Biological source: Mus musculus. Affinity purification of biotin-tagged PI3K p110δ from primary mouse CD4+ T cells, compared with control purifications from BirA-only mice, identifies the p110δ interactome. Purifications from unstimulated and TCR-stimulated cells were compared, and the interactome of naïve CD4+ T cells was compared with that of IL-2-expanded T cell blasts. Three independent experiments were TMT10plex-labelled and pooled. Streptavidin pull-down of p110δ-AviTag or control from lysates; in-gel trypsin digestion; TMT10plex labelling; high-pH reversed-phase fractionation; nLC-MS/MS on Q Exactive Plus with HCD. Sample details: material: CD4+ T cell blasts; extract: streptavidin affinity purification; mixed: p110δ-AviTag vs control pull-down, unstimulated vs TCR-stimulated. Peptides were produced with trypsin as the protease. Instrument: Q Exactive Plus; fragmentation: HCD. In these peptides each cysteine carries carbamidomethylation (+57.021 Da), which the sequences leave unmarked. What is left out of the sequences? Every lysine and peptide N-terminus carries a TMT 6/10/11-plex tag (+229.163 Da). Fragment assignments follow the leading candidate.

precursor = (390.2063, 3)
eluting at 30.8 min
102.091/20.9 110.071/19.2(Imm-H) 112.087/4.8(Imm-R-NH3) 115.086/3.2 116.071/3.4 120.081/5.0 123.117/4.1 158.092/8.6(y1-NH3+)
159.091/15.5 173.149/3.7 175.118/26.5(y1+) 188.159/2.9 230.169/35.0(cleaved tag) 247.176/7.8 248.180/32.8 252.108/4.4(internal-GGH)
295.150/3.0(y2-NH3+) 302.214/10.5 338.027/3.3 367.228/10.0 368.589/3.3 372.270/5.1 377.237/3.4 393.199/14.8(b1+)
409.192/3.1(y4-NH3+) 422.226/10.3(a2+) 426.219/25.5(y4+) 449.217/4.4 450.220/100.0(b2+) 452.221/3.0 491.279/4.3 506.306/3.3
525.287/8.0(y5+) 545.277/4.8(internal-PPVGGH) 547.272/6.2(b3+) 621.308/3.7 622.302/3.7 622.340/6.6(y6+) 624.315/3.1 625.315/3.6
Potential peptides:
* M(+31.99)GPPVGGHR [good, 90%]
Chemical formula: C46[13C]4H82N15[15N]O14S
Monoisotopic mass: 1167.6022 Da
Explained intensity: 63%
Bond coverage: 6 of 8
Precursor neutral mass: 1167.597 Da
Order not fixed by the main ion series: G6-H8